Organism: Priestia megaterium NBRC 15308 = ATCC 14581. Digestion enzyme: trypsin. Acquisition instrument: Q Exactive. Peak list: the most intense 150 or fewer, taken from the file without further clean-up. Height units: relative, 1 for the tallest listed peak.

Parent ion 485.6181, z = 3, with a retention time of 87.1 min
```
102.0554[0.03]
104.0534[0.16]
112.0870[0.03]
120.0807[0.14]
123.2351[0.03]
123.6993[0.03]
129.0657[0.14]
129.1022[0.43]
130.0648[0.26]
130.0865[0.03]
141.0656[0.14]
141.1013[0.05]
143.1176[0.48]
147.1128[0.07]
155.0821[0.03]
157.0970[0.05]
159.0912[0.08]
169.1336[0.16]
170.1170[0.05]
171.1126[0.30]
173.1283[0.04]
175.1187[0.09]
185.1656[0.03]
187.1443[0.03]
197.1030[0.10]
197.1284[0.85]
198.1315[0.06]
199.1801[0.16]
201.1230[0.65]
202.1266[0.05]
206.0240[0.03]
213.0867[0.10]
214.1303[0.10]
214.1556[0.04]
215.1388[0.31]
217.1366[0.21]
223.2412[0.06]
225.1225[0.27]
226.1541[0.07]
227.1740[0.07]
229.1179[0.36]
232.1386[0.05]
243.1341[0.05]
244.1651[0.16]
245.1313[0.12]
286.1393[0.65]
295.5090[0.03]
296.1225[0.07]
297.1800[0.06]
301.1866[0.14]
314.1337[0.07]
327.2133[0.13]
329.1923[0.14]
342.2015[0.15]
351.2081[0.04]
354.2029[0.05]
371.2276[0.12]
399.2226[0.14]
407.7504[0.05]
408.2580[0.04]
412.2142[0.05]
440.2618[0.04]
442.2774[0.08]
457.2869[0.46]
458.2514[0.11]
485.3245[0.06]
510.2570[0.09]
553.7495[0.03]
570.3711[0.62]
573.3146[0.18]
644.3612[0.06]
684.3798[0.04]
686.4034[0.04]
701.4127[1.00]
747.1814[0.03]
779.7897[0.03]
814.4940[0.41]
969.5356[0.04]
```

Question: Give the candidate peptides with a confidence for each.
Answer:
#1 ELGLDIIMIGRPK (confidence 99%)

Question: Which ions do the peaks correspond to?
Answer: a1 = 102.0554, Imm-M = 104.0534, Imm-R-NH3 = 112.0870, y1-H2O = 129.1022, y1-NH3 = 130.0865, y1 = 147.1128, a2 = 215.1388, b2-H2O = 225.1225, y2-H2O = 226.1541, b2 = 243.1341, y2 = 244.1651, GLD internal = 286.1393, IGR internal = 327.2133, LDI internal = 342.2015, y6++ = 351.2081, LGLD internal = 399.2226, y7++ = 407.7504, y4-NH3 = 440.2618, y4 = 457.2869, MIGR internal = 458.2514, b5-H2O = 510.2570, y5 = 570.3711, y6-NH3 = 684.3798, y6 = 701.4127, y7 = 814.4940

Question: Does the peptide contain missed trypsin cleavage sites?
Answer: There are none.

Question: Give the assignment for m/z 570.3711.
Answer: That's y5 at m/z 570.3711, in other words the last 5 residues (IGRPK), charge 1+.